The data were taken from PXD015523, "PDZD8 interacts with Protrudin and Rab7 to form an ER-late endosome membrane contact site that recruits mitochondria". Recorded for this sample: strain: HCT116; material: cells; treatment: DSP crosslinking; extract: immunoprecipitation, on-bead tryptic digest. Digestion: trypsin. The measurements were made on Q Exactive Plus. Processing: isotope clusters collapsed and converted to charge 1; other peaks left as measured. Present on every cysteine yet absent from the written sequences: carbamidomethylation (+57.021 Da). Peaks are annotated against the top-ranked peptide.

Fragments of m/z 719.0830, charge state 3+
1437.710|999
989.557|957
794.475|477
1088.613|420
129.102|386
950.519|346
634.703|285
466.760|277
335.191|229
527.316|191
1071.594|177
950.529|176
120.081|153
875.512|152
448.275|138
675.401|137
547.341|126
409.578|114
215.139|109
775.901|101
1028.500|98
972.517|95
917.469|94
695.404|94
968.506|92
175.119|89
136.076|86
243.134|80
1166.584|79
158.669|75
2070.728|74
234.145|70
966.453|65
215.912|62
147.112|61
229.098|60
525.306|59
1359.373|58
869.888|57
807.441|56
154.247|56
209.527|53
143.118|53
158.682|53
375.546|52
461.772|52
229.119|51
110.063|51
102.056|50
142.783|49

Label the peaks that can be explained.
mz,ion
989.557,y9
794.475,b8
129.102,y1-H2O
335.191,y3
527.316,b5
1071.594,y10-NH3
950.529,b10-H2O
875.512,y8
448.275,y4
675.401,y6
547.341,y5
215.139,int. LT
695.404,b7
234.145,y2
147.112,y1
525.306,b11-H2O++
143.118,a2
229.119,int. VE
102.056,Imm-E

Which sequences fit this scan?
* VAKVEPAVSSVVNSIQVLTSK [very strong, 99%]

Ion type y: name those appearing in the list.
y1, y2, y3, y4, y5, y6, y8 and y9.

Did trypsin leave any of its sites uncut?
1 in total, after K3.

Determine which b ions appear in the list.
b5, b7 and b8.

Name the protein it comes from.
Ribosome-binding protein 1 (RRBP1, Q9P2E9), residues 146 to 166.